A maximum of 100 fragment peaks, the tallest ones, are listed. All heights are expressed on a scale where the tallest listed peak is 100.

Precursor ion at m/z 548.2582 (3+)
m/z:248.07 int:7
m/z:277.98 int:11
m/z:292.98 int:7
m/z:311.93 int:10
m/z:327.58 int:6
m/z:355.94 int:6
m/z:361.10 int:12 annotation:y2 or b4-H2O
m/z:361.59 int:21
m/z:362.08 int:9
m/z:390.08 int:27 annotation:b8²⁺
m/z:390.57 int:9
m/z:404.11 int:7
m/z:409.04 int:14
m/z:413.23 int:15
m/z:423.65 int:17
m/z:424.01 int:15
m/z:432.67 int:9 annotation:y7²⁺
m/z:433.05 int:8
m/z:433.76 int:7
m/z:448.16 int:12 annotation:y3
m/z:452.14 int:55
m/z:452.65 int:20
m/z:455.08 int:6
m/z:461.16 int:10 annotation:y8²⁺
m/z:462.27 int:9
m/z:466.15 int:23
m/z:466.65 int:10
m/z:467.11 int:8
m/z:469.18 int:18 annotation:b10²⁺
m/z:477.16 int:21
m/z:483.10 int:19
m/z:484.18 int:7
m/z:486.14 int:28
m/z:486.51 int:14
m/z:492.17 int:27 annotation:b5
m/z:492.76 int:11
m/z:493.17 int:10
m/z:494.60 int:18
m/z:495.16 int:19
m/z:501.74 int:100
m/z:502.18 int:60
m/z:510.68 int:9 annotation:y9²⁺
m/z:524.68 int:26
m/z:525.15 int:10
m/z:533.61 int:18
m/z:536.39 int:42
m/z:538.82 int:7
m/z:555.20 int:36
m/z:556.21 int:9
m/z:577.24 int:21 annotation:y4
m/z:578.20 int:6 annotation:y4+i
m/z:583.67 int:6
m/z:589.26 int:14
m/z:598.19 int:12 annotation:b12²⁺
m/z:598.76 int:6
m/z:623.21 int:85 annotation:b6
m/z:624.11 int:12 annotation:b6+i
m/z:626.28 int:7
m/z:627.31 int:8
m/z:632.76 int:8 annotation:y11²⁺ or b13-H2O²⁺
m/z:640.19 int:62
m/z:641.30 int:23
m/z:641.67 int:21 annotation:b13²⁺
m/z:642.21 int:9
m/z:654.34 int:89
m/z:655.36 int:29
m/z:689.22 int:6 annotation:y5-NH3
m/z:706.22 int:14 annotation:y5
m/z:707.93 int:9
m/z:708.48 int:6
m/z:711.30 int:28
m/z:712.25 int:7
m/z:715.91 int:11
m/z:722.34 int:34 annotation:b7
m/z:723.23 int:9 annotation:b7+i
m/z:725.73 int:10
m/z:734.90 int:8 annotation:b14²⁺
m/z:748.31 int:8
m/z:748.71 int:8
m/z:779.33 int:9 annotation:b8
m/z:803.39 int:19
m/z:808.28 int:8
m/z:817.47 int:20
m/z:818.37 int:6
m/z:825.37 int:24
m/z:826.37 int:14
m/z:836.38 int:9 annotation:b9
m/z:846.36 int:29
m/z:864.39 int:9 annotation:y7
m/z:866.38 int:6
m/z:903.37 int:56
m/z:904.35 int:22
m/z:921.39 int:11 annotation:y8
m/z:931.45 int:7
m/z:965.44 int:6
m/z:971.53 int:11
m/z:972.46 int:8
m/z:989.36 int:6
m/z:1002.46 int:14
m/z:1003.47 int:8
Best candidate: HGPSIMVGGTEESWR
Est. probability: 0.99
Other possibilities: none
Formula: C70H107N21O23S | Calculated mass: 1641.7569 Da | Error: -2.5 ppm | Intensity explained: 23% | Bond coverage: 10 of 14 | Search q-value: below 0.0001

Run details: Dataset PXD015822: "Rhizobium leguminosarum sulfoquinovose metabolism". The sample is from Rhizobium cf. leguminosarum. Recorded for this sample: material: whole cell lysate; treatment: sulfoquinovose. The protease here was trypsin. MS instrument: LTQ Orbitrap Elite | fragmentation: CID. Fragment masses are of low resolution, good to about 0.5 m/z.